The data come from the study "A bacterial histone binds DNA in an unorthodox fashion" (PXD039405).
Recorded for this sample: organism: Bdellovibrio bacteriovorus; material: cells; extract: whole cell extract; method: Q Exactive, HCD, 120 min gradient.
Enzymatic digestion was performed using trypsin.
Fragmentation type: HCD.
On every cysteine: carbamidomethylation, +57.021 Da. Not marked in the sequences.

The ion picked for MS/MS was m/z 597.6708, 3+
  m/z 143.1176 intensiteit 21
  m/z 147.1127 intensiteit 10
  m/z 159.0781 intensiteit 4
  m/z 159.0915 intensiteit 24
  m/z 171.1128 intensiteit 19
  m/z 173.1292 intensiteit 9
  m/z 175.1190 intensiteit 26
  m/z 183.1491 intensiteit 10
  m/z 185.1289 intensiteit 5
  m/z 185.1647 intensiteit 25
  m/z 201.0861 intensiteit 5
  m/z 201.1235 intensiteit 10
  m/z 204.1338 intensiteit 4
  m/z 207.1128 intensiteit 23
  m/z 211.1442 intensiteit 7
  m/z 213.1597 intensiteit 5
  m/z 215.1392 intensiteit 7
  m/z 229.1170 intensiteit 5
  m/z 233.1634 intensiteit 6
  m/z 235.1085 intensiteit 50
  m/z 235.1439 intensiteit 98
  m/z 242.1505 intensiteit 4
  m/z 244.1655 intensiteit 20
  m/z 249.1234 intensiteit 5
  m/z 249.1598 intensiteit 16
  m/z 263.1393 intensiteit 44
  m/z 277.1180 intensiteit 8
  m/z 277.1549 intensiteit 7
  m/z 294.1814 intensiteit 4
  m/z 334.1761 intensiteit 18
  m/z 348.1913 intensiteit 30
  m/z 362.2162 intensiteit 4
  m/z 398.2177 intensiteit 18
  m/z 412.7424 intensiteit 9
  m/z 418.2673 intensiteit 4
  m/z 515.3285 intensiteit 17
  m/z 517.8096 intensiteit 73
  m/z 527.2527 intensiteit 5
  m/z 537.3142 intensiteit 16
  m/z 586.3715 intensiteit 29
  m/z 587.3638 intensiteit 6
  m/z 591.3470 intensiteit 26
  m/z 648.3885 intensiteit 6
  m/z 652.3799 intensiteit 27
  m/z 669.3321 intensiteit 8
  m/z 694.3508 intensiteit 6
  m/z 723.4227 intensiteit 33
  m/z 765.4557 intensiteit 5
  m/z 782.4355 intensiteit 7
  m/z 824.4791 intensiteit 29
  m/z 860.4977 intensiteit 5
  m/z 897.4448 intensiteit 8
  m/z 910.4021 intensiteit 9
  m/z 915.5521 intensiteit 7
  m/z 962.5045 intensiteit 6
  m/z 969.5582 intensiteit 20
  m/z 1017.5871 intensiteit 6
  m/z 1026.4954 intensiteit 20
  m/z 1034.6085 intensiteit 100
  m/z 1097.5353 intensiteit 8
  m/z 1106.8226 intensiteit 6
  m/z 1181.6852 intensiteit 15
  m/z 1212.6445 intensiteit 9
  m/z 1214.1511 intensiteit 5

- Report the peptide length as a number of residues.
  16 residues in total.

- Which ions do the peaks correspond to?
  1034.6085 = y_10 | 235.1439 = a_2 | 517.8096 = y_10++ | 235.1085 = internal-AY | 263.1393 = b_2 | 723.4227 = y_7 | 348.1913 = internal-AYL | 824.4791 = y_8 | 586.3715 = y_6 | 175.1190 = y_1 | 591.3470 = y_11++ | 207.1128 = internal-AY-CO | 143.1176 = internal-VA-CO | 171.1128 = internal-VA | 334.1761 = b_3 | 515.3285 = y_5 | 249.1598 = internal-YL-CO | 1181.6852 = y_11 | 183.1491 = internal-PL-CO | 412.7424 = y_8++ | 277.1549 = internal-YL | 215.1392 = internal-LT | 211.1442 = internal-PL | 1017.5871 = y_10-NH3 | 362.2162 = y_7++ | 242.1505 = internal-AVA

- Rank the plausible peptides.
  YVAYLFPLTHAVAAVR [99%]

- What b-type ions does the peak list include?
  b2 and b3.

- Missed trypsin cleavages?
  No.

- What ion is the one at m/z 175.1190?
  m/z 175.1190 = y_1; the last residue (R), charge 1+.

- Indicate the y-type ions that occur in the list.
  y1, y5, y6, y7, y8, y10 and y11.